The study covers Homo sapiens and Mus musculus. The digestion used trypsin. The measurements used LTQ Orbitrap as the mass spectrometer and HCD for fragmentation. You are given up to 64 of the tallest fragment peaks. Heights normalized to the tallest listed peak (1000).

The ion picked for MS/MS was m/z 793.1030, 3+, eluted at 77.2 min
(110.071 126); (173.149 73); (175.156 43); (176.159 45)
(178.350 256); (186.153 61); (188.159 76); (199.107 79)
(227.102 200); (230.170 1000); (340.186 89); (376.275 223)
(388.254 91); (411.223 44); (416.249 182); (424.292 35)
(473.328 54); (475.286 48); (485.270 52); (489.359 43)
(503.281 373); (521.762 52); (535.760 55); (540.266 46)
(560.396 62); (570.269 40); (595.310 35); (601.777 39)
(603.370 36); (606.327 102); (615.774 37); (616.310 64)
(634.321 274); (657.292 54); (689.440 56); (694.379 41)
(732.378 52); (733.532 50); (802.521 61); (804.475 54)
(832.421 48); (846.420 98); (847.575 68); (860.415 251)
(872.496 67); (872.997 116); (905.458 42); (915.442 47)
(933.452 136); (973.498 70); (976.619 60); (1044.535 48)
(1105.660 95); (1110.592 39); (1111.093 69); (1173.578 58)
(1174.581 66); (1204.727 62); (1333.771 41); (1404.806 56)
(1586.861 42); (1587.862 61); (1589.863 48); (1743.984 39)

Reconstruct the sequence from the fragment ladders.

The precursor m/z of 793.1030 at charge 3+ translates to a neutral mass of 2376.287 Da.

y series | from C-terminus | start H2O + H+ (19.018):
y1 376.275: +357.257 = K(+229.16)
y2 733.532: +357.257 = K(+229.16)
y3 847.575: +114.043 = N
y4 976.619: +129.044 = E
y5 1105.660: +129.041 = E
y6 1204.727: +99.067 = V
y7 1333.771: +129.044 = E
y8 1404.806: +71.035 = A
y? 1743.984: +339.178 = an unresolved gap
Step from the final y ion to the whole peptide (MH+): 633.31 = an unresolved gap

The b-ion series, read from the N-terminus, with a start of 1.007 (one proton):
b1 416.249: +415.242 = W with the terminal +229.16
b2 503.281: +87.032 = S
b3 634.321: +131.040 = M
b5 860.415: +226.094 = maybe E + P; order not shown
b6 973.498: +113.083 = L/I
b7 1044.535: +71.037 = A
b8 1173.578: +129.043 = E

Putting the steps together: (tmt)-WSM(226.094 Da)LAEVEENK(tmt)K(tmt). This is not a full sequence. I and L are not distinguished.

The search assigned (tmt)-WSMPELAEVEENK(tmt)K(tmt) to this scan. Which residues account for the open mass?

226.094 = PE (calculated 226.095)
The peptide's calculated mass is 2376.297 Da.

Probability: 0.99
Assigned peaks:
m/z 230.170: intact tag
m/z 503.281: b2
m/z 634.321: b3
m/z 860.415: b5
m/z 376.275: y1
m/z 416.249: b1
m/z 872.997: y11(2+) iso1
m/z 606.327: a3
m/z 1105.660: y5
m/z 388.254: a1
m/z 340.186: int(PEL)
m/z 973.498: b6
m/z 847.575: y3
m/z 872.496: y11(2+)
m/z 1174.581: b8 iso1
m/z 616.310: b3-H2O
m/z 1204.727: y6
m/z 976.619: y4
m/z 1173.578: b8
m/z 1404.806: y8
m/z 485.270: b2-H2O
m/z 733.532: y2
m/z 1044.535: b7
m/z 832.421: a5
m/z 475.286: a2
m/z 540.266: int(PELAE)
m/z 411.223: int(PELA)
m/z 1333.771: y7
m/z 1743.984: y11
m/z 424.292: y3(2+)